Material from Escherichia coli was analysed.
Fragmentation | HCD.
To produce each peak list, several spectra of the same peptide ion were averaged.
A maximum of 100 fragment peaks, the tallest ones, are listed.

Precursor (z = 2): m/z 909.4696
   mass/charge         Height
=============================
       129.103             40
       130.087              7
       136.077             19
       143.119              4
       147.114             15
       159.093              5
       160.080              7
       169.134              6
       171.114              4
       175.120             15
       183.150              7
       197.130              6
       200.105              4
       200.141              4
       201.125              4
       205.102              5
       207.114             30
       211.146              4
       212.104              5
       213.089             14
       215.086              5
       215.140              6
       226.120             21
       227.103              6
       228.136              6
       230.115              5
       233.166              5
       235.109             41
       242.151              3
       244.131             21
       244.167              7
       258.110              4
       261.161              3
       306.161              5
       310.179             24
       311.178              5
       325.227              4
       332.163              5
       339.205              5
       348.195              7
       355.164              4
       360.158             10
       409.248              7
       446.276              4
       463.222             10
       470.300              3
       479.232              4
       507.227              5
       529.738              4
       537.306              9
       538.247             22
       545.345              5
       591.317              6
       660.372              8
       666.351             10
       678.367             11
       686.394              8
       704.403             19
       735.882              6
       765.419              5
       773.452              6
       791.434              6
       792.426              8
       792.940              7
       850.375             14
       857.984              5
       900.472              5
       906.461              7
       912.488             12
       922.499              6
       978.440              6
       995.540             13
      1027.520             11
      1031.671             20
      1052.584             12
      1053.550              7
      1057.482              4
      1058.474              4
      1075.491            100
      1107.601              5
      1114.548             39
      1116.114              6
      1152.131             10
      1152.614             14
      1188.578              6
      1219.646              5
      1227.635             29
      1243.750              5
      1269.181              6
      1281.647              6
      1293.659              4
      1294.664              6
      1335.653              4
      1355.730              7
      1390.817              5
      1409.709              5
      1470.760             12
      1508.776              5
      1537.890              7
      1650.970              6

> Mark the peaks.
m/z 147.114: y1
m/z 310.179: y2
m/z 409.248: y3
m/z 537.306: y4
m/z 666.351: y5
m/z 765.419: y6
m/z 912.488: y7
m/z 1027.520: y8
m/z 1114.548: y9
m/z 1227.635: y10
m/z 1355.730: y11
m/z 678.367: y11²⁺
m/z 1470.760: y12
m/z 735.882: y12²⁺
m/z 792.426: y13²⁺
m/z 235.109: b2
m/z 348.195: b3
m/z 463.222: b4
m/z 591.317: b5
m/z 704.403: b6
m/z 791.434: b7
m/z 906.461: b8
m/z 1281.647: b11
m/z 1409.709: b12
m/z 1508.776: b13
m/z 129.103: y1-H2O
m/z 130.087: y1-NH3
m/z 686.394: b6-H2O
m/z 207.114: a2
m/z 900.472: parent-H2O²⁺
m/z 200.141: int QV-CO
m/z 201.125: int LS
m/z 228.136: int QV
m/z 230.115: int EQ-CO
m/z 233.166: int FI-CO
m/z 244.131: int DK
m/z 258.110: int EQ
m/z 261.161: int FI
m/z 470.300: int IDKL
m/z 136.077: immonium Y
m/z 311.178: y2 M+1
m/z 792.940: y13²⁺ M+1

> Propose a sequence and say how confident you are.
SFIDKLSDFVEQVYK - 99%

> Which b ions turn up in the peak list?
b2, b3, b4, b5, b6, b7, b8, b11, b12 and b13.

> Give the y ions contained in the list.
y1, y2, y3, y4, y5, y6, y7, y8, y9, y10, y11, y12 and y13.

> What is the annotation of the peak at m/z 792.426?
The ion y13²⁺ accounts for m/z 792.426: the last 13 residues (IDKLSDFVEQVYK), charge 2+.

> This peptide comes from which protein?
Hydrogenase-2 large chain (hybC, P0ACE0), residues 245 to 259.